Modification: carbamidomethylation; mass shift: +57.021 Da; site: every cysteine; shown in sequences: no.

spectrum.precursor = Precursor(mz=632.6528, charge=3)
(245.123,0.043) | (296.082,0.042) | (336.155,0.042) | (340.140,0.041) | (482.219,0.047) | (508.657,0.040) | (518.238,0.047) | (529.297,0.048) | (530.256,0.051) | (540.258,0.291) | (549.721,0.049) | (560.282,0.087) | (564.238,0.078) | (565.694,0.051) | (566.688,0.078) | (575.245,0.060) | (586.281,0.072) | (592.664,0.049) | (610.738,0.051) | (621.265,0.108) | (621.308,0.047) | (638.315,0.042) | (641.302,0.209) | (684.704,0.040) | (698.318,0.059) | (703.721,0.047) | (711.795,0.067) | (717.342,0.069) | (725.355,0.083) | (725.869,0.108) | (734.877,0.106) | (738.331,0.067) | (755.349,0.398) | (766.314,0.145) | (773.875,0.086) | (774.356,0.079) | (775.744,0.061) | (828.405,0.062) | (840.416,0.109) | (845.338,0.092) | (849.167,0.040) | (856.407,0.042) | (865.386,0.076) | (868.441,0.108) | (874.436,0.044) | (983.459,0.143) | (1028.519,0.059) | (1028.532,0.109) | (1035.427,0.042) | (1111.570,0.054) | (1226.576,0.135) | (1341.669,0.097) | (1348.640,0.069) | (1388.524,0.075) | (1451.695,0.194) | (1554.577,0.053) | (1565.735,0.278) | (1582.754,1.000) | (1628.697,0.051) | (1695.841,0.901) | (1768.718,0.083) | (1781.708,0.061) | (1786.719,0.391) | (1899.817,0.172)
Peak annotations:
* 1582.75 = y13+
* 1695.84 = y14+
* 755.35 = y6+
* 540.26 = y4+
* 1565.74 = y13-NH3+
* 641.30 = y5+
* 983.46 = y8+
* 1226.58 = y10+
* 868.44 = y7+
* 725.36 = y12-H2O++
* 738.33 = y6-NH3+
* 1028.52 = b9+
* 1111.57 = y9+
* 336.16 = internal TFS
ID: SLLDQLDKDINTFSMR
ID confidence: very high, 99%
Not ruled out: none
Modifications: none; Molecular formula: C81H134N22O28S; Precursor error: -4.9 ppm; Intensity explained: 49%; Bonds covered: 9 of 15; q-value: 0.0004; Source protein: Nucleolar protein 56 (Nop56, Q9D6Z1); Species: Mus musculus; Measured neutral mass: 1894.937 Da; Specificity: one end was not made by the enzyme; Order not shown by the fragments: S1-L2, D4-L6, F13-R16

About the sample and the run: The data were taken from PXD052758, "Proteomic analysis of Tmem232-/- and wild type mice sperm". Sample: Mus musculus. Sperm lysed in 8 M urea with protease inhibitors, sonicated, BCA-quantified, trypsin-digested, TMT-labelled; UPLC coupled to timsTOF Pro; MaxQuant search against UniProt mouse. Sample details: material: sperm from caudal epididymis; time: 8 weeks old; multiplexed genotypes: Tmem232 knockout and wild type. The enzyme used for digestion was trypsin. The mass spectrometer was timsTOF Pro. Processing: isotope clusters collapsed and converted to charge 1; other peaks left as measured.